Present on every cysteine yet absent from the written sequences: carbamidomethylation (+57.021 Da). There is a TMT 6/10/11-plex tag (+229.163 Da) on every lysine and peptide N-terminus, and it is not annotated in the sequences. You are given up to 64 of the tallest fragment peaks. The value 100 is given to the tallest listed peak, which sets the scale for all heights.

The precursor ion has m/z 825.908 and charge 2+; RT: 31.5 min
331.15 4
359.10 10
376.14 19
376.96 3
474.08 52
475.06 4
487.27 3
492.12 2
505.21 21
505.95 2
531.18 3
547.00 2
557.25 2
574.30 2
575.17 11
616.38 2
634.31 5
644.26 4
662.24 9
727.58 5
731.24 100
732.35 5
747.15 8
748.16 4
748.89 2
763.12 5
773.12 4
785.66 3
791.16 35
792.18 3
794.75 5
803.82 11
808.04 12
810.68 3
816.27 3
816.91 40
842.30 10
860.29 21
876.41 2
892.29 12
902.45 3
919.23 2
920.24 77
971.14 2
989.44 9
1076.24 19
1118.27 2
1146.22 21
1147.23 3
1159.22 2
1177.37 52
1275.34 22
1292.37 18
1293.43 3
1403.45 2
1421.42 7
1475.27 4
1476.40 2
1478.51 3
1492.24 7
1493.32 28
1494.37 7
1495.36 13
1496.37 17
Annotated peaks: y1 = 376.14, y2 = 505.21, y3 = 634.31, y4 = 731.24, y5 = 860.29, y6 = 989.44, y7 = 1076.24, y8 = 1177.37, y9 = 1292.37, b1 = 359.10, b2 = 474.08, b3 = 575.17, b4 = 662.24, b5 = 791.16, b6 = 920.24, b8 = 1146.22, b9 = 1275.34, y5-18 = 842.30, b3-18 = 557.25, b4-18 = 644.26, b5-18 = 773.12, a1 = 331.15, a3 = 547.00, a5 = 763.12, a6 = 892.29, a8 = 1118.27, parent-18(2+) = 816.91, y1+i = 376.96, b2+i = 475.06, y4+i = 732.35, b5+i = 792.18, b8+i = 1147.23, y9+i = 1293.43
Match: EDTSEEPEEK
Assignment confidence: 99%
Lower-ranked matches: -
Modified residues: only the fixed ones | Chemical formula: C63[13C]8H113N13[15N]2O29 | Cleavages seen: 9 of 9 | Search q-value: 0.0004 | Source protein: Large neutral amino acids transporter small subunit 4 (Slc43a2, Q8CGA3) | Protein positions: 393-402 | Precursor neutral mass: 1649.801 Da | Peptide ends: one end was not made by the enzyme | Order not fixed by the main ion series: none

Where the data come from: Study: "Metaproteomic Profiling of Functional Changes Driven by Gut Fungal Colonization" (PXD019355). The sample was sourced from Mus musculus. For digestion, trypsin was used. Measured on Orbitrap Fusion Lumos (CID). Low-resolution MS/MS; allow 0.5 m/z on fragment masses.